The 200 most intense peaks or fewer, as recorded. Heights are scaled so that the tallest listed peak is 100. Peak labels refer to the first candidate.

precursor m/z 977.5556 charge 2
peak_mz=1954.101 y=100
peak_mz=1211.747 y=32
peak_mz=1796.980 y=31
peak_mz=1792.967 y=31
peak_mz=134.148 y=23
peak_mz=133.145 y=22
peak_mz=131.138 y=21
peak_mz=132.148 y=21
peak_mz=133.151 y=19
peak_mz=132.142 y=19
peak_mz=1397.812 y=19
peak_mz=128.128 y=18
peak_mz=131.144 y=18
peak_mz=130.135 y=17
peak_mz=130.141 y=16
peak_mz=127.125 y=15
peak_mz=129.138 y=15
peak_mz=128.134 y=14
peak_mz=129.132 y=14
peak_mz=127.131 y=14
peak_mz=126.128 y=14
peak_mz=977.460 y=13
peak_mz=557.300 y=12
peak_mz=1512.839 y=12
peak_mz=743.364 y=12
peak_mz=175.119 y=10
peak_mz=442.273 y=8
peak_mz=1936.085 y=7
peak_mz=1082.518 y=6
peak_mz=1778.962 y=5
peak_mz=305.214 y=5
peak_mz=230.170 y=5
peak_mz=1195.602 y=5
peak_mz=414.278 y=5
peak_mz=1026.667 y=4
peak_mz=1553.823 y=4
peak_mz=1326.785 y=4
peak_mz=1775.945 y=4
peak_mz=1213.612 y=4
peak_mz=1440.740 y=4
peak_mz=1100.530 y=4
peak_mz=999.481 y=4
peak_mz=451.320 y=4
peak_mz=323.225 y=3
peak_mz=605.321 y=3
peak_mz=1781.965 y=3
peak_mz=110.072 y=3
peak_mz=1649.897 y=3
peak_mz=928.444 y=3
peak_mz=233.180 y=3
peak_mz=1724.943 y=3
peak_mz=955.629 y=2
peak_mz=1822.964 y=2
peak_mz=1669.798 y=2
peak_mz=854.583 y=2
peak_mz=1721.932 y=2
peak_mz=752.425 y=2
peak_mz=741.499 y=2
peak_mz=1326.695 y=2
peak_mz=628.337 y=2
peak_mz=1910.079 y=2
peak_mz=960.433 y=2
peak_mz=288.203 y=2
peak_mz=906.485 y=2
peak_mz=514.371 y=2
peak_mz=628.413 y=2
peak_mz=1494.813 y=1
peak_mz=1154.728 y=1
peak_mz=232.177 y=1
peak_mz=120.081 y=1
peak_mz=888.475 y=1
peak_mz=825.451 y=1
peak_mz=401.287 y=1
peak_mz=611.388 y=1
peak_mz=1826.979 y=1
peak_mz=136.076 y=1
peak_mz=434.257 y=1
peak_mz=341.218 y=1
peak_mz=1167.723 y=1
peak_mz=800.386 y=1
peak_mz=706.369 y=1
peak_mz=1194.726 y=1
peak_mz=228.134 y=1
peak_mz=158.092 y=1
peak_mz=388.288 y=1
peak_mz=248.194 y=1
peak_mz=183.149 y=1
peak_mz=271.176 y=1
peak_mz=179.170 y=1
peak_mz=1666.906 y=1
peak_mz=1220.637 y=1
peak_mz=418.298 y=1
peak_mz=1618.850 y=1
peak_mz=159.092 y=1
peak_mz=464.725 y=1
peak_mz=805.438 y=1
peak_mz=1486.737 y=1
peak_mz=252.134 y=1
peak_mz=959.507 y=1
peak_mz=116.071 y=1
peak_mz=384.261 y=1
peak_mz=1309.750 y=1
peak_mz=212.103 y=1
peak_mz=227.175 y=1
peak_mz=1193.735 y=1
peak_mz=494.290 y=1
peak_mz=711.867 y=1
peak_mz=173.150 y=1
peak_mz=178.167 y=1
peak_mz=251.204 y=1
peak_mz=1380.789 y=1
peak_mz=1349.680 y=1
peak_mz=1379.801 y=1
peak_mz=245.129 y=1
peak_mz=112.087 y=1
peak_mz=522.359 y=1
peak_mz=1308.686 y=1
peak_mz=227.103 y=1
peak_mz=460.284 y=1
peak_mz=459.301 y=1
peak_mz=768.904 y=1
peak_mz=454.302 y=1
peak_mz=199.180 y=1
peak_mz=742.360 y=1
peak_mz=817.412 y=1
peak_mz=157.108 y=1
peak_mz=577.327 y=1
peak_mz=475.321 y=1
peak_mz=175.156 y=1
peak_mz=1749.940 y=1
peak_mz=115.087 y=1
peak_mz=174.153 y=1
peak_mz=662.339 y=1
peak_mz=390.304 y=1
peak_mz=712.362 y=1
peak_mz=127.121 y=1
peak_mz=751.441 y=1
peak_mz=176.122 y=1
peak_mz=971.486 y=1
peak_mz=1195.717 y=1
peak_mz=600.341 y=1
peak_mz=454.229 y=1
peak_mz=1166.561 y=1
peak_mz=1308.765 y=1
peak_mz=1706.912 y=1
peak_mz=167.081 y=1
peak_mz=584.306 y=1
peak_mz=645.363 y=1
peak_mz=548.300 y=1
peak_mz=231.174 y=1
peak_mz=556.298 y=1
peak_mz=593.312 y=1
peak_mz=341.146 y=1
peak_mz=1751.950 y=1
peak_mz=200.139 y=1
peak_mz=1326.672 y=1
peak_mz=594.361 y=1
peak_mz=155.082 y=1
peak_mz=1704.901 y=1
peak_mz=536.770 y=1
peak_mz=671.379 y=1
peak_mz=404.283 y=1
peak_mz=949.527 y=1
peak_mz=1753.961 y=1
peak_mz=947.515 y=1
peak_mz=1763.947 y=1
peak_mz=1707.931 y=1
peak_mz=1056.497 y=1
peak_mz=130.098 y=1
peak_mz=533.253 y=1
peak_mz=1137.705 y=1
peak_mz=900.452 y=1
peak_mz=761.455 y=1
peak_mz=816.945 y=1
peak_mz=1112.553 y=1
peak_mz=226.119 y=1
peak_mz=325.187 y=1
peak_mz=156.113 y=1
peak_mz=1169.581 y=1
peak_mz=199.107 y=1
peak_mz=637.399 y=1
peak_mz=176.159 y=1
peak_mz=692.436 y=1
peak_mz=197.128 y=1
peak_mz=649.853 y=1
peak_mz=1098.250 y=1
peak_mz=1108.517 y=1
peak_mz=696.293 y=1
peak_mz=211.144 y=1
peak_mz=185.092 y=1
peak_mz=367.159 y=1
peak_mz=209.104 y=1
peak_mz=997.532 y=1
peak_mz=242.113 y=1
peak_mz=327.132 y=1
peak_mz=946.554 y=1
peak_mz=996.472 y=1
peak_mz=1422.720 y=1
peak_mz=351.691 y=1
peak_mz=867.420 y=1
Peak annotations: 175.119 (y1 +R), 288.203 (y2 +L), 401.287 (y3 +L), 514.371 (y4 +L), 628.413 (y5 +N), 741.499 (y6 +L), 854.583 (y7 +L), 955.629 (y8 +T), 1026.667 (y9 +A), 1154.728 (y10 +Q), 1211.747 (y11 +G), 1326.785 (y12 +D), 1397.812 (y13 +A), 1512.839 (y14 +D), 442.273 (b1 +(+304.21)-H), 557.300 (b2 +D), 628.337 (b3 +A), 743.364 (b4 +D), 800.386 (b5 +G), 928.444 (b6 +Q), 999.481 (b7 +A), 1100.530 (b8 +T), 1213.612 (b9 +L), 1326.695 (b10 +L), 1440.740 (b11 +N), 1553.823 (b12 +L), 1666.906 (b13 +L), 157.108 (y1-H2O), 158.092 (y1-NH3), 271.176 (y2-NH3), 384.261 (y3-NH3), 611.388 (y5-NH3), 1137.705 (y10-NH3), 1193.735 (y11-H2O), 1194.726 (y11-NH3), 1308.765 (y12-H2O), 1309.750 (y12-NH3), 1379.801 (y13-H2O), 1380.789 (y13-NH3), 1082.518 (b8-H2O), 1195.602 (b9-H2O), 1308.686 (b10-H2O), 1422.720 (b11-H2O), 711.867 (b11-H2O 2+), 768.904 (b12-NH3 2+), 825.451 (b13-NH3 2+), 414.278 (a1), 600.341 (a3), 900.452 (a6), 971.486 (a7), 1954.101 (p), 199.180 (LL-CO internal), 200.139 (LN-CO internal), 227.175 (LL internal), 228.134 (LN internal), 341.218 (LLN internal), 454.302 (LLNL internal), 110.072 (H immonium), 112.087 (R-NH3 immonium), 305.214 (tag ion), 126.128 (reporter ion), 127.121 (reporter ion), 127.125 (reporter ion), 127.131 (reporter ion), 128.128 (reporter ion), 128.134 (reporter ion), 129.132 (reporter ion), 129.138 (reporter ion), 130.135 (reporter ion), 130.141 (reporter ion), 131.138 (reporter ion), 131.144 (reporter ion), 132.142 (reporter ion), 132.148 (reporter ion), 133.145 (reporter ion), 133.151 (reporter ion), 134.148 (reporter ion), 176.122 (y1 M+1), 712.362 (b11-H2O 2+ M+1)
Match: (+304.21)-HDADGQATLLNLLLR
Probability correct: 0.99
Modified residues: a TMTpro tag on the N-terminus; Formula: C79[13C]7H145N23[15N]2O26; Error: -0.1 ppm; Intensity explained: 77%; Bonds covered: 14 of 14; Protein match: 26S proteasome non-ATPase regulatory subunit 3 (PSMD3, A0A9F5MX80); Residues: 229-243; Measured neutral mass: 1953.097 Da; Order not shown by the fragments: none

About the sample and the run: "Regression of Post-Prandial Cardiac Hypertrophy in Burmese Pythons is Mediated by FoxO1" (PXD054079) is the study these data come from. Species sampled: Python bivittatus. The sample: material: heart ventricle tissue; mixed: pooled feeding timepoints (TMT multiplex). The digesting enzyme was trypsin. Tandem mass spectra were obtained on Q Exactive HF-X. Multiply charged fragments may be listed at their singly charged m/z, since the data were charge-deconvoluted.